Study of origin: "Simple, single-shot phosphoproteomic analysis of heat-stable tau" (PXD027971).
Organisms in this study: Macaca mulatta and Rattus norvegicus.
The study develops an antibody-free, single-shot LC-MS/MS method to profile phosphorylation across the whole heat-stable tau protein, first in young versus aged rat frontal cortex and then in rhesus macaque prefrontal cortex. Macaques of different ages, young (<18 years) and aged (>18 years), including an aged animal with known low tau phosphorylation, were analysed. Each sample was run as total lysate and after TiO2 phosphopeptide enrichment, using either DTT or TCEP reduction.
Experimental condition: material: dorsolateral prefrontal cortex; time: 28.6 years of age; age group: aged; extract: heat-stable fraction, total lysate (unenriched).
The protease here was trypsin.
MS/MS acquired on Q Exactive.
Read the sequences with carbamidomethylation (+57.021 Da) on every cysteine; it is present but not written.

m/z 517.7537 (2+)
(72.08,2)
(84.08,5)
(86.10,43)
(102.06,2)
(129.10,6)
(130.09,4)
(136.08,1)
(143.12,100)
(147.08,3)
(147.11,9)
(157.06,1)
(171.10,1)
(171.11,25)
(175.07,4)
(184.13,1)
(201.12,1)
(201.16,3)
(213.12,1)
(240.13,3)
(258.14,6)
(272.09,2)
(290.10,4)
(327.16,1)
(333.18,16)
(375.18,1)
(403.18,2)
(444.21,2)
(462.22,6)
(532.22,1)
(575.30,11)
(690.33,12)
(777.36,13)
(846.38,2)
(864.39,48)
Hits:
1. GLSSDLEGEK - confident
Precursor error: +0.1 ppm
Matched intensity: 97%
Cleavages seen: 7 of 9
Precursor neutral mass: 1033.493 Da
Order taken from the database: G1-L2, G8-E9
Annotated peaks: 84.08 (Imm-K-17) | 86.10 (Imm-L/I) | 102.06 (Imm-E) | 129.10 (y1-18) | 130.09 (y1-17) | 143.12 (a2) | 147.08 (SS-28 internal) | 147.11 (y1) | 157.06 (SS-18 internal) | 171.11 (b2) | 175.07 (SS internal) | 201.12 (LS internal) | 240.13 (b3-18) | 258.14 (b3) | 272.09 (SSD-18 internal) | 290.10 (SSD internal) | 327.16 (b4-18) | 333.18 (y3) | 403.18 (LSSD internal) | 444.21 (y4-18) | 462.22 (y4) | 575.30 (y5) | 690.33 (y6) | 777.36 (y7) | 846.38 (y8-18) | 864.39 (y8)